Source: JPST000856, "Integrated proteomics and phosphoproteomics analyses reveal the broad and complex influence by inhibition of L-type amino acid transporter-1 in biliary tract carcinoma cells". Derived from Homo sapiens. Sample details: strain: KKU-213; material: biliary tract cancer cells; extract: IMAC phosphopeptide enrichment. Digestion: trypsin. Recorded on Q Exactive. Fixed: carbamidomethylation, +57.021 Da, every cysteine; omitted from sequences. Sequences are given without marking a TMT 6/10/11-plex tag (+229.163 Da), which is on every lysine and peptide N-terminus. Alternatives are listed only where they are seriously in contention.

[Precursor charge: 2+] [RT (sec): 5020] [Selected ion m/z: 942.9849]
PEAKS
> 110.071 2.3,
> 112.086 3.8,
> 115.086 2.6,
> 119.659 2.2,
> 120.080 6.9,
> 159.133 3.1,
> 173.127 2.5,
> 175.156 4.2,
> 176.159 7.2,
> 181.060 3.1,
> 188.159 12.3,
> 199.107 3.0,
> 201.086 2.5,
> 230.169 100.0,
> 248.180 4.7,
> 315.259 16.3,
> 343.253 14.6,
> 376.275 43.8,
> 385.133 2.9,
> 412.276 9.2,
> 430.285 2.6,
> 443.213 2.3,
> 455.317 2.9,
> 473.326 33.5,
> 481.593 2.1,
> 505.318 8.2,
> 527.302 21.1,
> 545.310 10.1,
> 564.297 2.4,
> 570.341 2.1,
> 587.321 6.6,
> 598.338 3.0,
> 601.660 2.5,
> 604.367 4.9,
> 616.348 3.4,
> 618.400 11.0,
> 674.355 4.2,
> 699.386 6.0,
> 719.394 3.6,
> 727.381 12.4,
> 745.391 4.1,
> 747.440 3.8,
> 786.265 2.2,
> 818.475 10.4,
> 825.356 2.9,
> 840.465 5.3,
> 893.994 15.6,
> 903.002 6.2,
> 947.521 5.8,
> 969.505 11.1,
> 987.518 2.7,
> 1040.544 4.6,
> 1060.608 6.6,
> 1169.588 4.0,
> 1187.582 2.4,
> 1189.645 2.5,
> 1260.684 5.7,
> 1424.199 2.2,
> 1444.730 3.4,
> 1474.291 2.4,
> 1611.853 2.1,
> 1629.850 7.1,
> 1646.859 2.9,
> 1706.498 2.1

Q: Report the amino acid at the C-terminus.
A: That is lysine (K).

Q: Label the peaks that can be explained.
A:
376.275  y1+ +K
505.318  y2+ +E
618.400  y3+ +L
747.440  y4+ +E
818.475  y5+ +A
947.521  y6+ +E
1060.608  y7+ +L
1189.645  y8+ +E
1260.684  y9+ +A
343.253  b1+ +I
825.356  b5+
1444.730  y11-H3PO4+
412.276  b2-H3PO4+
527.302  b3-H3PO4+
598.338  b4-H3PO4+
727.381  b5-H3PO4+
840.465  b6-H3PO4+
969.505  b7-H3PO4+
1040.544  b8-H3PO4+
1169.588  b9-H3PO4+
315.259  a1+
893.994  prec-H3PO4++
201.086  internal-AE
443.213  internal-AELE
230.169  cleaved tag

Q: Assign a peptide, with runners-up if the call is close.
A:
#1 IS[+79.9663]DAELEAELEK (99%)

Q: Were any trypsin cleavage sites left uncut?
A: There are none.

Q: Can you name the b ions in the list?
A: b1 and b5.